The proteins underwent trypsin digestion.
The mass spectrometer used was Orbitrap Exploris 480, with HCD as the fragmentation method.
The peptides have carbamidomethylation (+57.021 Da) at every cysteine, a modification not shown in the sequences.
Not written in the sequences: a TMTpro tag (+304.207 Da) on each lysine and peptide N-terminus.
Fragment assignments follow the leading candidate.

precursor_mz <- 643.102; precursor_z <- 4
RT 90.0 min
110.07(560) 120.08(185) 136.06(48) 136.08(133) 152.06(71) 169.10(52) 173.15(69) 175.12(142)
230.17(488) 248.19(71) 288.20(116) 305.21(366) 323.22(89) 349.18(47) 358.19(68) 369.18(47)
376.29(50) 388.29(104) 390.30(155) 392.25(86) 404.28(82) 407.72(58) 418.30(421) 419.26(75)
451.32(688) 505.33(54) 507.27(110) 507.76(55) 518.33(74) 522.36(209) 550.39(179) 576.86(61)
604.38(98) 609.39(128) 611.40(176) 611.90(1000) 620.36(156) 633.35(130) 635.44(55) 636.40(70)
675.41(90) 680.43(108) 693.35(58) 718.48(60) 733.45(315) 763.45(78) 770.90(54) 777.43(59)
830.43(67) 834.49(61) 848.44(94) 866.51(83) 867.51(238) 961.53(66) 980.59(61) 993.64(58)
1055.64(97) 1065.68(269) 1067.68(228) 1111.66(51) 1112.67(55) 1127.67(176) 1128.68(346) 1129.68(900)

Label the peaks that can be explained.
ion	m/z
imm. H	110.07
cleaved tag	305.21
b1	419.26
y1	451.32
b2	518.33
y2	550.39
b3	633.35
b11^2	770.90
b5-H2O	830.43
b5	848.44
b6	961.53

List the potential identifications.
NVDQSLIHEAEHDNLVK
Estimated confidence: near certain, 99%
Next best: none in contention

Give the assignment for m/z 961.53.
The ion b6 accounts for m/z 961.53: the first 6 residues (NVDQSL), charge 1+.

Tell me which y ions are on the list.
y1 and y2.

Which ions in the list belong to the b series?
b1, b2, b3, b5, b6 and b11.